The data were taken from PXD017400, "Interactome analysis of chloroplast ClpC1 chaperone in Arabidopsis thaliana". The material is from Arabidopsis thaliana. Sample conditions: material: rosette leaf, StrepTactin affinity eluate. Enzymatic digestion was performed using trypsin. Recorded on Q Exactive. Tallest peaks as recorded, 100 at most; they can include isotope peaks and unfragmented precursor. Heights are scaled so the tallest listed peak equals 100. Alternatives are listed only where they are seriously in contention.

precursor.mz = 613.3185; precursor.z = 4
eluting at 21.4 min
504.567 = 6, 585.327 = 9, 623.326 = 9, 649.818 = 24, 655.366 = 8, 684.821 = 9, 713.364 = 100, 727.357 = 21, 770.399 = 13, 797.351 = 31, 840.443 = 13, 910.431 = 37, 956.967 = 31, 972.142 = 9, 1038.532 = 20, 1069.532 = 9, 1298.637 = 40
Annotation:
797.351: y7
910.431: y8
1038.532: y9
1298.637: y11
649.818: y11 2+
956.967: y17 2+
1069.532: y19 2+
713.364: y19 3+
Matches:
1. AAGIPKAC(cam)GVNIPYKISTSTNC(cam)K | 90%
Modifications: carbamidomethylation on C8 and carbamidomethylation on C22 | Chemical formula: C105H176N30O33S2 | Calculated monoisotopic mass: 2449.2458 Da | Error: -0.3 ppm | Intensity explained: 75% | Bond coverage: 6 of 22 | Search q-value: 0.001 | Precursor neutral mass: 2449.245 Da | Order not fixed by the main ion series: A1-I4, P5-K6, A7-I12, P13-Y14, S17-K23